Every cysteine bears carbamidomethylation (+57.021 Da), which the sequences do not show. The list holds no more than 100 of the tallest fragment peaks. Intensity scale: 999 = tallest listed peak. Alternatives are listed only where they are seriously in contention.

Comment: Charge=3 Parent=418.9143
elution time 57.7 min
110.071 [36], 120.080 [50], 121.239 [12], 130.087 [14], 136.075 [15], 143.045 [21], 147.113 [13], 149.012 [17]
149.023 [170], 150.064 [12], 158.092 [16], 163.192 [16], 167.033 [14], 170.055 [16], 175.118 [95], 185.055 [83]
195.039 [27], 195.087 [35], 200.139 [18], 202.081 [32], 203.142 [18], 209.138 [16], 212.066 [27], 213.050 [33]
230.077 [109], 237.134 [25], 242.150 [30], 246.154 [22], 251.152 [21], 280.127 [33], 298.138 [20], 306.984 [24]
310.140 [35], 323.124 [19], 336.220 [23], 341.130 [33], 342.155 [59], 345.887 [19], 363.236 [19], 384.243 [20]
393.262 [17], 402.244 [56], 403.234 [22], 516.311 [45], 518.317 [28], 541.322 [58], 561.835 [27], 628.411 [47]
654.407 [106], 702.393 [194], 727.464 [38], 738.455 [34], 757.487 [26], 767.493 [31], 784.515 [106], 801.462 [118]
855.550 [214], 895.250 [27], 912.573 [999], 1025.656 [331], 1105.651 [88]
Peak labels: [(912.57, "y9"), (1025.66, "y10"), (855.55, "y8"), (230.08, "b2"), (784.52, "y7"), (654.41, "y6-NH3"), (175.12, "y1"), (541.32, "y5-NH3"), (402.24, "y4"), (213.05, "b2-NH3"), (202.08, "a2"), (767.49, "y7-NH3"), (242.15, "IGA internal"), (212.07, "b2-H2O"), (561.84, "y11-NH3^2"), (336.22, "y6^2"), (246.15, "y2"), (384.24, "y7-NH3^2"), (158.09, "y1-NH3")]
Suggested sequence: DNIGALLRGVAR (near certain, 99%)
PTMs: none | Monoisotopic mass: 1253.7204 Da | Precursor mass error: +0.5 ppm | Matched intensity: 59% | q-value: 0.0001 | Protein: Elongation factor Tu (tuf, P64028) | Species: Staphylococcus aureus | Measured neutral mass: 1253.721 Da | Peptide ends: one end was not made by the enzyme | Order not shown by the fragments: D1-N2, L7-R8, G9-V10

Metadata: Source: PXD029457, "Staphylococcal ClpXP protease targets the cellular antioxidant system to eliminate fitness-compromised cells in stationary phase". Source organism: Staphylococcus aureus. Proteins were subjected to digestion with trypsin. Acquired on Orbitrap Fusion Lumos.